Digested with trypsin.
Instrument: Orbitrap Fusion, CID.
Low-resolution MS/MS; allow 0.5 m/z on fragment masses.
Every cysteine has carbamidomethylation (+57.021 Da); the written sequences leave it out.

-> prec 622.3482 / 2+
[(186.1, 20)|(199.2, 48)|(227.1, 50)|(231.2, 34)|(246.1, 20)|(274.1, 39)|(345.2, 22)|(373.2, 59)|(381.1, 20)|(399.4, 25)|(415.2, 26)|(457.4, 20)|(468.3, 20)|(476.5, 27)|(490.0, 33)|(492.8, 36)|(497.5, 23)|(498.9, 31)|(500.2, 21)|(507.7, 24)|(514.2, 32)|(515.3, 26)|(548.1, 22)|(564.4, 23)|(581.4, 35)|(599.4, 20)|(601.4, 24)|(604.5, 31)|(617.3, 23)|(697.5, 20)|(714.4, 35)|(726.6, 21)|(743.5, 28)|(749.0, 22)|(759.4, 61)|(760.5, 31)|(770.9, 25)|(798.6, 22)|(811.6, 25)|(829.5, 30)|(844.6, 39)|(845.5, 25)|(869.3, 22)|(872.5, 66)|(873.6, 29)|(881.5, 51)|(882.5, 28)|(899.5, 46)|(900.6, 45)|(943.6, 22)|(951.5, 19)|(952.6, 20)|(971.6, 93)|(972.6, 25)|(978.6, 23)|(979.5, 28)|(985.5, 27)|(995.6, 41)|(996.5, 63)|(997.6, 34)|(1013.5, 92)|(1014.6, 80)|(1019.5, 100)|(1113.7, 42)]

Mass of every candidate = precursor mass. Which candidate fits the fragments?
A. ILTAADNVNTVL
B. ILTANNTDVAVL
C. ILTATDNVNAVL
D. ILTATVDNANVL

Option: D; peptide: ILTATVDNANVL. Matching b and y ions: 6 for A, 6 for B, 7 for C and 10 for D.

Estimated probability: 99%
Peaks accounted for:
231.2	y2
345.2	y3
845.5	y8
227.1	b2
399.4	b4
500.2	b5
599.4	b6
714.4	b7
899.5	b9
1013.5	b10
881.5	b9-H2O
199.2	a2
985.5	a10